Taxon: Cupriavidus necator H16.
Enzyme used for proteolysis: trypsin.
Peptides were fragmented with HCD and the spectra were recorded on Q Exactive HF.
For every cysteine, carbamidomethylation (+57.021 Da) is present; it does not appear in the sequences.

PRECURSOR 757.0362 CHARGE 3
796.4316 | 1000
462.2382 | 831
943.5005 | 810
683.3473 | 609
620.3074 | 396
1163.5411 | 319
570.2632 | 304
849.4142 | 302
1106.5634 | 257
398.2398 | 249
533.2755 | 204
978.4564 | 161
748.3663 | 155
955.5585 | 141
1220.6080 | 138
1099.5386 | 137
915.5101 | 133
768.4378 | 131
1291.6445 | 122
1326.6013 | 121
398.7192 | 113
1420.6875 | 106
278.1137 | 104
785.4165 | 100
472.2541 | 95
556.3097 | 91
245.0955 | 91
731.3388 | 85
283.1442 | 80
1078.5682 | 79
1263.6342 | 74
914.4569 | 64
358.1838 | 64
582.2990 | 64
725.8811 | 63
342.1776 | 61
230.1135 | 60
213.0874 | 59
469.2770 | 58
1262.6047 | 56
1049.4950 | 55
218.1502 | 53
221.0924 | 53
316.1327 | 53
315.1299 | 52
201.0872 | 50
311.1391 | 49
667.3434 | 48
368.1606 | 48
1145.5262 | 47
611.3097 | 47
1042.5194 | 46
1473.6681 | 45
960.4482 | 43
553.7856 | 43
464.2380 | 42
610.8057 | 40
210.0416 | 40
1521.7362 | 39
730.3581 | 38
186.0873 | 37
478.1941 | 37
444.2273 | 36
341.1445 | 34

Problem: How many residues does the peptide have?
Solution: Length: 21 residues.

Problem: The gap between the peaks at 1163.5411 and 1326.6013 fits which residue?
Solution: The peaks are 163.0602 apart, matching tyrosine (Y) with residue mass 163.0633.

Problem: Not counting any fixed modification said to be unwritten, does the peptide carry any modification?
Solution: Yes - oxidation on M19.

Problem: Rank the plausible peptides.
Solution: RSNPDIIFYGGAETQSAPM(ox)AK
Match probability: 99%

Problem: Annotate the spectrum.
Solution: 796.4316 [b7], 462.2382 [y4], 943.5005 [b8], 683.3473 [b6], 620.3074 [y6], 1163.5411 [y12], 570.2632 [b5], 849.4142 [y8], 1106.5634 [b9], 398.2398 [y4-64], 533.2755 [y5], 978.4564 [y9], 748.3663 [y7], 1220.6080 [b11], 1099.5386 [y12-64], 915.5101 [a8], 768.4378 [a7], 1291.6445 [b12], 1326.6013 [y13], 398.7192 [b7^2+], 1420.6875 [b13], 278.1137 [int(YGG)], 785.4165 [y8-64], 472.2541 [b8^2+], 556.3097 [y6-64], 245.0955 [int(PM(ox))], 731.3388 [y7-17], 283.1442 [int(FY-28)], 1078.5682 [a9], 914.4569 [y9-64], 358.1838 [b3], 582.2990 [b10^2+], 342.1776 [b6^2+], 230.1135 [int(TQ)], 213.0874 [int(PD)], 469.2770 [y5-64], 1262.6047 [y13-64], 1049.4950 [y10], 218.1502 [y2], 221.0924 [int(YG)], 316.1327 [int(APM(ox))], 315.1299 [int(GGAE)], 201.0872 [int(AE)], 311.1391 [int(FY)], 368.1606 [int(FYG)], 1145.5262 [y12-18], 611.3097 [b11^2+ 13C], 1042.5194 [y11-64], 1473.6681 [y14], 960.4482 [y9-18], 553.7856 [b9^2+], 610.8057 [b11^2+], 1521.7362 [b14], 730.3581 [y7-18], 186.0873 [int(GGA)], 444.2273 [y4-18]